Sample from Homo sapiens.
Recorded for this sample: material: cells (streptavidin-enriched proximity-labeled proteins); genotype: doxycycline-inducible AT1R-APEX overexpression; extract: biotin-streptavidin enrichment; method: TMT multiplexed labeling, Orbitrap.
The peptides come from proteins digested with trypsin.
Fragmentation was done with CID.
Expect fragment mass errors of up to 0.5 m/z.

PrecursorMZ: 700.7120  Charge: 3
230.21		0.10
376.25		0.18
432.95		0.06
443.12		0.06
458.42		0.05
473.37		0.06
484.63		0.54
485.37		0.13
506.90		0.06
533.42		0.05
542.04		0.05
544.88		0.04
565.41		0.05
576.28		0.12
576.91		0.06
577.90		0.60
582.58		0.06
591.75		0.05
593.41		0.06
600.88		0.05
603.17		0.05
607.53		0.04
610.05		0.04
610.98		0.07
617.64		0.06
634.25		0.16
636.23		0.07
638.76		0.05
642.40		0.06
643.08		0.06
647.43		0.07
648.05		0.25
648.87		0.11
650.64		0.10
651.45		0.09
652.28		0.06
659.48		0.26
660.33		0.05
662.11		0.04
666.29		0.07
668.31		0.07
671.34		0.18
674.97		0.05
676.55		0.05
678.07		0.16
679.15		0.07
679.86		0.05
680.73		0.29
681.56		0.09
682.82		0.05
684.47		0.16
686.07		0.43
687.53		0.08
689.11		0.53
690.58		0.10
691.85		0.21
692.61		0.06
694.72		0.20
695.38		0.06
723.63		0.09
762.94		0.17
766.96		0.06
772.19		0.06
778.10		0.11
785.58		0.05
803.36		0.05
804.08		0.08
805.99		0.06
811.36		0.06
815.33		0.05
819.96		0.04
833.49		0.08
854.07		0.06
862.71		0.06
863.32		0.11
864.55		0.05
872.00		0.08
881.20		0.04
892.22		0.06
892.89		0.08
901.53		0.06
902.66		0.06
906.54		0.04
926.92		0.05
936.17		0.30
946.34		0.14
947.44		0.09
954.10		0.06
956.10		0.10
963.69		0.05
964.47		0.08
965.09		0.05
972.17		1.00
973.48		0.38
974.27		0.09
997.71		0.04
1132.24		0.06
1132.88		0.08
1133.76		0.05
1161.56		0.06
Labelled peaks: [(376.25, "y1"), (576.28, "y3"), (833.49, "y5"), (946.34, "y6"), (778.10, "y12²⁺"), (892.89, "y14²⁺"), (603.17, "b4"), (803.36, "b6"), (577.90, "b9²⁺"), (634.25, "b10²⁺"), (762.94, "b12²⁺"), (863.32, "b14²⁺"), (684.47, "b5-H2O"), (689.11, "b11-H2O²⁺"), (694.72, "p-H2O³⁺"), (947.44, "y6 iso1")]
Possible sequences:
* (+229.16)-STQGVTLTDLQEAEK(+229.16) with a sodium ion in place of a proton (+21.982 Da); the site is not settled [about even]